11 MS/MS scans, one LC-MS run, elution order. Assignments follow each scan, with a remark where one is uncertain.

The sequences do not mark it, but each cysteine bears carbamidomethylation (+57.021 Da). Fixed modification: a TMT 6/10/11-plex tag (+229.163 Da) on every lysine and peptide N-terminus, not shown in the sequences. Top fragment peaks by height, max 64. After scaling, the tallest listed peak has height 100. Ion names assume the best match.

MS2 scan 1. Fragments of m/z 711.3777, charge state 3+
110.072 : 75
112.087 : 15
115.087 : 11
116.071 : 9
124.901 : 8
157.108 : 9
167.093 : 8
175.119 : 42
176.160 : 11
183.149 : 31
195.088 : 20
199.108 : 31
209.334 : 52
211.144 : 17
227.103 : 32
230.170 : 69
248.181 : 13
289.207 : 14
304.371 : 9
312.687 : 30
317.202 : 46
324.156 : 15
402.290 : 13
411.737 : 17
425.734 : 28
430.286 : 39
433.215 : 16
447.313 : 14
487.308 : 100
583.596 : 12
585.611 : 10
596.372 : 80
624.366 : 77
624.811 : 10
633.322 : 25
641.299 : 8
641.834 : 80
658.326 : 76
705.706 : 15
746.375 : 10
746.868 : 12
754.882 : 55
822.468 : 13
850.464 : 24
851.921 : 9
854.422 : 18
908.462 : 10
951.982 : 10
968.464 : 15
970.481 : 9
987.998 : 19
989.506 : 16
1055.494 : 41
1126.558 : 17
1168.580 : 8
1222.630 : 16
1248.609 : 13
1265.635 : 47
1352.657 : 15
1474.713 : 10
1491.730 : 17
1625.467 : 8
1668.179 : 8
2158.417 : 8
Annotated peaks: 110.07 -> imm. H; 112.09 -> imm. R-NH3; 157.11 -> y1-H2O; 167.09 -> internal GH-CO; 175.12 -> y1; 183.15 -> internal PL-CO; 195.09 -> internal GH; 199.11 -> internal PE-CO; 211.14 -> internal PL; 227.10 -> internal PE; 230.17 -> whole tag; 289.21 -> a1; 312.69 -> b4(2+); 317.20 -> b1; 324.16 -> internal PEP; 402.29 -> a2; 425.73 -> b6(2+); 430.29 -> b2; 433.22 -> y4; 487.31 -> b3; 596.37 -> a4; 624.37 -> b4; 633.32 -> y12-NH3(2+); 641.30 -> y6-NH3; 641.83 -> y12(2+); 658.33 -> y6; 705.71 -> prec-NH3(3+); 746.38 -> y14-NH3(2+); 754.88 -> y14(2+); 822.47 -> a6; 850.46 -> b6; 851.92 -> y16(2+); 854.42 -> y8-NH3; 908.46 -> y17(2+); 968.46 -> y9-NH3; 1055.49 -> y10-NH3; 1168.58 -> y11-NH3; 1265.64 -> y12-NH3; 1491.73 -> y14-NH3
Candidates, best first:
1. SLGHPEPLSNGRPQGNSR [90%]
Calculated monoisotopic mass: 2131.1086 Da; Protein's organism: Homo sapiens; Observed mass: 2131.111 Da

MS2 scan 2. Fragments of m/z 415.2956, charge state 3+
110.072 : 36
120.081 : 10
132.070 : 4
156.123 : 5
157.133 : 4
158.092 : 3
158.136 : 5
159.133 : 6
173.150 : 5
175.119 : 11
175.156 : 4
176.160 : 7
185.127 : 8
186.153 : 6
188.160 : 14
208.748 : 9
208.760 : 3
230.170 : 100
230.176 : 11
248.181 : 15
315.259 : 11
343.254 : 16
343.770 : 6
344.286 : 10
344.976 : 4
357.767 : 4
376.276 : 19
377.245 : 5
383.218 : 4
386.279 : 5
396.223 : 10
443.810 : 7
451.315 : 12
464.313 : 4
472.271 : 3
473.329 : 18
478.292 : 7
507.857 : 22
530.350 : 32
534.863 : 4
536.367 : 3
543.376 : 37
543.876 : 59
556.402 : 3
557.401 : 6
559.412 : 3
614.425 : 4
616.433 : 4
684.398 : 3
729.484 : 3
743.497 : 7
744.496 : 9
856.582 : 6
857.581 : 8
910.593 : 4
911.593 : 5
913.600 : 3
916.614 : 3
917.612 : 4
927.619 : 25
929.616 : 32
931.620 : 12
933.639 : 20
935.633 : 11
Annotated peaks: none
Candidates, best first: unassigned
Observed mass: 1242.865 Da

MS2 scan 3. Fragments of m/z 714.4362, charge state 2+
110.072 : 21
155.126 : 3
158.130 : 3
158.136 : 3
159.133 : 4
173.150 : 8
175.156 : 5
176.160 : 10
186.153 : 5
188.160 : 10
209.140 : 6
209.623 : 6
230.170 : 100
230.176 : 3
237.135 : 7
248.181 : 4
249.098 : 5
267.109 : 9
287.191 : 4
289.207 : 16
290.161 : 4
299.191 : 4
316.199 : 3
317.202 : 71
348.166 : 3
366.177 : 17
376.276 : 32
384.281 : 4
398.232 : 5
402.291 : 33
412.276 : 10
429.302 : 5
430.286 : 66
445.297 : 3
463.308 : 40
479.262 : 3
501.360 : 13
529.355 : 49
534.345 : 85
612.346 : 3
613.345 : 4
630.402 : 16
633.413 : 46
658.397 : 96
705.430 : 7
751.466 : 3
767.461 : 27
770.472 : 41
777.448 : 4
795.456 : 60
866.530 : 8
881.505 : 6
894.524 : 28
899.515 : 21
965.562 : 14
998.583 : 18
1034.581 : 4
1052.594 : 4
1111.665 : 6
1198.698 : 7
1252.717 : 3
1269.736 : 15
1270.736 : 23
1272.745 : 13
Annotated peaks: 110.07 -> imm. H; 209.14 -> internal HV-CO; 230.17 -> whole tag; 237.14 -> internal HV; 249.10 -> internal EH-H2O; 267.11 -> internal EH; 289.21 -> a1; 317.20 -> b1; 348.17 -> internal VEH-H2O; 366.18 -> internal VEH; 376.28 -> y1; 398.23 -> b5(2+); 402.29 -> a2; 412.28 -> b2-H2O; 430.29 -> b2; 445.30 -> y2-H2O; 463.31 -> y2; 479.26 -> internal IVEH; 501.36 -> a3; 529.36 -> b3; 534.35 -> y3; 630.40 -> a4; 633.41 -> y4; 658.40 -> b4; 705.43 -> prec-H2O(2+); 767.46 -> a5; 770.47 -> y5; 777.45 -> b5-H2O; 795.46 -> b5; 866.53 -> a6; 881.51 -> y6-H2O; 894.52 -> b6; 899.52 -> y6; 965.56 -> b7; 998.58 -> y7; 1034.58 -> b8-H2O; 1052.59 -> b8; 1111.67 -> y8
Candidates, best first:
1. SIVEHVASK [99%]
Calculated monoisotopic mass: 1426.8550 Da; Protein's organism: Homo sapiens; Observed mass: 1426.858 Da

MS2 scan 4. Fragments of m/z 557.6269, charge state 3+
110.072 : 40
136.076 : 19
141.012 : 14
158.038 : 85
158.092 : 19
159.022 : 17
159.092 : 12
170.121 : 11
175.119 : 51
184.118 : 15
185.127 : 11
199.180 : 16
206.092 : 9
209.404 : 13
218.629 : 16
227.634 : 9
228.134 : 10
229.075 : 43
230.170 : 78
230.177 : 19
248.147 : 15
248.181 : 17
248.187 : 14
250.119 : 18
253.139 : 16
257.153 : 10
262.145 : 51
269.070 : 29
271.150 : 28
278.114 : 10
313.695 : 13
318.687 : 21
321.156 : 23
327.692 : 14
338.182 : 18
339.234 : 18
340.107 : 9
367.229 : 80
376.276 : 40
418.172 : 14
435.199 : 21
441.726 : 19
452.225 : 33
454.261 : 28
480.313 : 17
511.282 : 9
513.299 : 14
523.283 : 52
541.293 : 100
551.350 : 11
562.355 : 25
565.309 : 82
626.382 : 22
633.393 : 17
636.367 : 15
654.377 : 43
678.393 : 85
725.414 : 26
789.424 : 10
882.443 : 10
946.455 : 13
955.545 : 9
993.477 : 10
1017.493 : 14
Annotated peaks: none
Candidates, best first: unidentified
Observed mass: 1669.859 Da

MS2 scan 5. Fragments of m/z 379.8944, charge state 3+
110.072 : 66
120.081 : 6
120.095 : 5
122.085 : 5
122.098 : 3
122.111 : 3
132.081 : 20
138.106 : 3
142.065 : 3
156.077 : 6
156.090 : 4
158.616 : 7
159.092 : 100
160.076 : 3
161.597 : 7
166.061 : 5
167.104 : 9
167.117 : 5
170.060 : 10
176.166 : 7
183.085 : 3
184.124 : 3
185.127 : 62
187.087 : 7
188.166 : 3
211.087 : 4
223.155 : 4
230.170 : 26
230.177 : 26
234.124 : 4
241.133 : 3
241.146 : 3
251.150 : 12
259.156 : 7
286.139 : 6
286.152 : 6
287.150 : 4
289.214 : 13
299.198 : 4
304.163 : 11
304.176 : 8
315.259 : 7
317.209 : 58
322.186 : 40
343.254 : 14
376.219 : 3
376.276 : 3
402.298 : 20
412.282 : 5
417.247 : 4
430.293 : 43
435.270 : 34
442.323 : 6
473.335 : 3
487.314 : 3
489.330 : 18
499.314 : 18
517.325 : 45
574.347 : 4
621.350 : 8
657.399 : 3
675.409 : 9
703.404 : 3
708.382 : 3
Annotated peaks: none
Candidates, best first: no confident match
Observed mass: 1136.661 Da

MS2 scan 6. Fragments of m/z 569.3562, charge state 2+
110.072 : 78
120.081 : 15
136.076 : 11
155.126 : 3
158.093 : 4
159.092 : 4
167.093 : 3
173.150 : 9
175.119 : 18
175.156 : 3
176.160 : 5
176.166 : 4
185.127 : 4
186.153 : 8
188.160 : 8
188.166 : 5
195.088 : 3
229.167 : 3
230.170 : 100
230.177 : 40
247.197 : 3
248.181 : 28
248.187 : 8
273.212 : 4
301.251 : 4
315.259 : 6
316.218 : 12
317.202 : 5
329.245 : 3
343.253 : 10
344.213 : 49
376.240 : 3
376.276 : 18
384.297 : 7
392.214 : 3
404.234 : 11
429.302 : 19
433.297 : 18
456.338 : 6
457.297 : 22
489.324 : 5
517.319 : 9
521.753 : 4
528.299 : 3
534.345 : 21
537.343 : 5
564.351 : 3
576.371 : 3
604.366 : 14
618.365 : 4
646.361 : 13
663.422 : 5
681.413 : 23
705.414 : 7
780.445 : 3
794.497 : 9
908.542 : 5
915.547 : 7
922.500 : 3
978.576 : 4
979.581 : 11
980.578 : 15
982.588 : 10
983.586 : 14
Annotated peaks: none
Candidates, best first: none found
Observed mass: 1136.698 Da

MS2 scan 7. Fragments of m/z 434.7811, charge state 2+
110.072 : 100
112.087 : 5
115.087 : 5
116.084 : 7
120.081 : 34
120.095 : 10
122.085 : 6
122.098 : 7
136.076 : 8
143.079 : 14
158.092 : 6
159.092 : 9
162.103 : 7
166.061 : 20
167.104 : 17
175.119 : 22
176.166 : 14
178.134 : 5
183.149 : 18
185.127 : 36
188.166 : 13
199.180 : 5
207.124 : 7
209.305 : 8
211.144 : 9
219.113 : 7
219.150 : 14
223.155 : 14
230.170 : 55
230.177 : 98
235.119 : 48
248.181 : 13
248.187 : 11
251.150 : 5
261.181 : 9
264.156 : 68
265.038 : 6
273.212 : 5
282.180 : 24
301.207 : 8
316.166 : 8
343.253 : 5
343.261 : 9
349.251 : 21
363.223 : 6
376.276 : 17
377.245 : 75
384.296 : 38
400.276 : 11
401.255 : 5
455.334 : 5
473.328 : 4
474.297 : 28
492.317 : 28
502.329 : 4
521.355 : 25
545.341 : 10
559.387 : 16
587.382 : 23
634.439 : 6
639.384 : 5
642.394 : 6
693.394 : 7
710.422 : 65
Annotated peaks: none
Candidates, best first: no reliable match
Observed mass: 867.548 Da

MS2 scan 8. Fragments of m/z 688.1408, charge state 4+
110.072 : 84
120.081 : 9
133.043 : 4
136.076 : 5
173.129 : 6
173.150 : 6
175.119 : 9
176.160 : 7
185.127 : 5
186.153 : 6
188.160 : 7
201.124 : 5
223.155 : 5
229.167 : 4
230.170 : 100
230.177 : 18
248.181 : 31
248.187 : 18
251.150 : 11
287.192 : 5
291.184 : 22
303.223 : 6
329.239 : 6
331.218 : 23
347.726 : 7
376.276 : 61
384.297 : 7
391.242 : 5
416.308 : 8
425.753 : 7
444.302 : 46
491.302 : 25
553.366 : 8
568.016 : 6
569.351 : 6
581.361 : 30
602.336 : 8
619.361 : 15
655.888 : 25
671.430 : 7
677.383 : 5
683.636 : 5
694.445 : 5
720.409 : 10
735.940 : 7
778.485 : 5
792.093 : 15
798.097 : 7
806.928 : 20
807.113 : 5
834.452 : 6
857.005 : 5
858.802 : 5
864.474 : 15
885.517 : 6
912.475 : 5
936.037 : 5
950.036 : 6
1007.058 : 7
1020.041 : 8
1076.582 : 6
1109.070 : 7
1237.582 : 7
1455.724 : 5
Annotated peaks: 110.07 -> imm. H; 173.13 -> internal LS-CO; 201.12 -> internal LS; 223.16 -> internal IH-CO; 230.17 -> whole tag; 251.15 -> internal IH; 291.18 -> b3(2+); 303.22 -> a1; 331.22 -> b1; 347.73 -> b4(2+); 376.28 -> y1; 391.24 -> b5(2+); 416.31 -> a2; 425.75 -> b6-H2O(2+); 444.30 -> b2; 491.30 -> y2; 553.37 -> a3; 569.35 -> b8(2+); 581.36 -> b3; 602.34 -> y3-NH3; 619.36 -> y3; 677.38 -> b16(3+); 683.64 -> prec-H2O(4+); 694.45 -> b4; 720.41 -> y4; 735.94 -> b11-NH3(2+); 792.09 -> b19(3+); 806.93 -> y12(2+); 807.11 -> y19(3+); 834.45 -> y5; 857.01 -> b13-NH3(2+); 885.52 -> b14-NH3(2+); 950.04 -> b15-NH3(2+); 1007.06 -> b16-NH3(2+); 1020.04 -> y16-NH3(2+); 1076.58 -> y17-NH3(2+)
Candidates, best first:
1. TIHLSSIRPPRLEGENTQDK [99%]
Calculated monoisotopic mass: 2748.5288 Da; Protein's organism: Homo sapiens; Observed mass: 2748.534 Da

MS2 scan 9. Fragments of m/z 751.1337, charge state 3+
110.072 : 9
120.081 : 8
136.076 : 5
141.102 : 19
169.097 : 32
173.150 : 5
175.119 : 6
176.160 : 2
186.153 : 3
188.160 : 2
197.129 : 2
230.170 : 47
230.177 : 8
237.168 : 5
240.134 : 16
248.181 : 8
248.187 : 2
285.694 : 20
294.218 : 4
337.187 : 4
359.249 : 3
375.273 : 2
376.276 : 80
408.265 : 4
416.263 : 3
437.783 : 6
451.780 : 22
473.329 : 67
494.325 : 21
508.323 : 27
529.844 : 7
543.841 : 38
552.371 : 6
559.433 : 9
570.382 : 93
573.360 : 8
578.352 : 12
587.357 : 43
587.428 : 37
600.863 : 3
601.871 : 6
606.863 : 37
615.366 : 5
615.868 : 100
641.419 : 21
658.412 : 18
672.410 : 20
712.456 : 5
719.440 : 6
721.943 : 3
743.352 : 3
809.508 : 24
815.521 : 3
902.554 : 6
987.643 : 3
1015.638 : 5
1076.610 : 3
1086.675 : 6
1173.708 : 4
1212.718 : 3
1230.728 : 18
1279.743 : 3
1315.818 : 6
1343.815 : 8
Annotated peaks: 141.10 -> internal PA-CO; 169.10 -> internal PA; 197.13 -> internal VP; 230.17 -> whole tag; 237.17 -> y2(2+); 240.13 -> internal PAA; 285.69 -> y3(2+); 294.22 -> b1(2+); 337.19 -> internal PAAP; 359.25 -> y1-NH3; 376.28 -> y1; 408.27 -> b3(2+); 451.78 -> b4(2+); 473.33 -> y2; 508.32 -> b5(2+); 543.84 -> b6(2+); 552.37 -> y3-H2O; 559.43 -> a1; 570.38 -> y3; 578.35 -> b7-H2O(2+); 587.36 -> b7(2+); 587.43 -> b1; 606.86 -> b8-H2O(2+); 615.87 -> b8(2+); 641.42 -> y4; 672.41 -> b9(2+); 712.46 -> y5; 721.94 -> b10(2+); 809.51 -> y6; 815.52 -> b3; 902.55 -> b4; 987.64 -> a5; 1015.64 -> b5; 1086.68 -> b6; 1173.71 -> b7; 1212.72 -> b8-H2O; 1230.73 -> b8; 1315.82 -> a9; 1343.82 -> b9
Candidates, best first:
1. KPMSLASGLVPAAPPK [99%]
Calculated monoisotopic mass: 2250.3742 Da; Protein's organism: Homo sapiens; Observed mass: 2250.379 Da

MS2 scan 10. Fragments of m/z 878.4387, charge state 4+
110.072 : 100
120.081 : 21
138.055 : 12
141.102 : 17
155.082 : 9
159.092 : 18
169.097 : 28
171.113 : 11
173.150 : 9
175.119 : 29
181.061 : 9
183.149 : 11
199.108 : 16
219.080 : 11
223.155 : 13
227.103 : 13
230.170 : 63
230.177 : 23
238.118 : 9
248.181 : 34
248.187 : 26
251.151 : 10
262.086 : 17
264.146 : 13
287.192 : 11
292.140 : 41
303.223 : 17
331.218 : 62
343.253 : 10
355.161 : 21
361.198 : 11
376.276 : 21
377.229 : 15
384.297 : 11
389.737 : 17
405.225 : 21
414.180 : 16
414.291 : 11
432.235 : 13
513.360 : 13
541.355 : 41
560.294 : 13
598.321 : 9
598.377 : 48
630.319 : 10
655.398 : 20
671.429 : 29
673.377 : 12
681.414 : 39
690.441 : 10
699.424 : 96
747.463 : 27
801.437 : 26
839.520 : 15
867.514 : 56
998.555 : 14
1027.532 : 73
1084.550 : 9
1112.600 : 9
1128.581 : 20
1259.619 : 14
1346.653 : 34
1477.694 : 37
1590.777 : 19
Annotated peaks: 110.07 -> imm. H; 141.10 -> internal PA-CO; 155.08 -> internal PG; 159.09 -> imm. W; 169.10 -> internal PA; 171.11 -> internal IG; 175.12 -> y1; 199.11 -> internal TP; 219.08 -> internal M(+15.99)A; 223.16 -> internal HI-CO; 227.10 -> internal PE; 230.17 -> whole tag; 251.15 -> internal HI; 262.09 -> internal NM(+15.99); 292.14 -> internal PGH; 303.22 -> a1; 331.22 -> b1; 355.16 -> internal PEQ; 361.20 -> y2; 405.23 -> internal PGHI; 414.18 -> internal PAMN; 432.24 -> y3; 513.36 -> a3; 541.36 -> b3; 560.29 -> y4; 598.38 -> b4; 630.32 -> y10(2+); 671.43 -> a5; 673.38 -> y5; 681.41 -> b5-H2O; 699.42 -> b5; 801.44 -> y6; 839.52 -> a7; 867.51 -> b7; 998.56 -> b8; 1027.53 -> y8; 1112.60 -> b9; 1128.58 -> y9; 1346.65 -> y11; 1477.69 -> y12; 1590.78 -> y13
Candidates, best first:
1. TPIGTPAMNM(+15.99)ATPTPGHIMSMTPEQLQAWR [98%]
Calculated monoisotopic mass: 3509.7131 Da; Protein's organism: Homo sapiens; Observed mass: 3509.726 Da

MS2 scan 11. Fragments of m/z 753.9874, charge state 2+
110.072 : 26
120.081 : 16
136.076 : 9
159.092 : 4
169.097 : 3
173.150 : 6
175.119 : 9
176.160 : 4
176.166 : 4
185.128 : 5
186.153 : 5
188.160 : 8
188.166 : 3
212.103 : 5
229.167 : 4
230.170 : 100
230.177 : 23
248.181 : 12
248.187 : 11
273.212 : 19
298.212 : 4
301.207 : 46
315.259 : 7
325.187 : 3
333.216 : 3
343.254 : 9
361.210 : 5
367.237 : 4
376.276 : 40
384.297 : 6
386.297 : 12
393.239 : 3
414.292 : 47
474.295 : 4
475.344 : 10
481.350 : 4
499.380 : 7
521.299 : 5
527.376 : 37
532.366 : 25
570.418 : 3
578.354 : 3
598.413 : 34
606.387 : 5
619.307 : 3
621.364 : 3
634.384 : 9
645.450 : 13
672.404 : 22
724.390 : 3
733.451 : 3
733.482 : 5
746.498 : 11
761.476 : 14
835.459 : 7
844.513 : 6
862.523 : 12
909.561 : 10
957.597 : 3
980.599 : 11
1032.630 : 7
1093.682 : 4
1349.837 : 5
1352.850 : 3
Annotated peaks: none
Candidates, best first: no reliable match
Observed mass: 1505.960 Da

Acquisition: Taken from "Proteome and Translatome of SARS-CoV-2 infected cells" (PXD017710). Sample from Homo sapiens. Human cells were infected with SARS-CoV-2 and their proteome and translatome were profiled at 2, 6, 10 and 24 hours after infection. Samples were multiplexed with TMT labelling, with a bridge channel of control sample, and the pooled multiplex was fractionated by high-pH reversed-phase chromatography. Experimental condition: run type: fraction series; material: cells; fraction: 8. Enzyme used for proteolysis: trypsin. Spectra were recorded on Q Exactive HF using HCD fragmentation.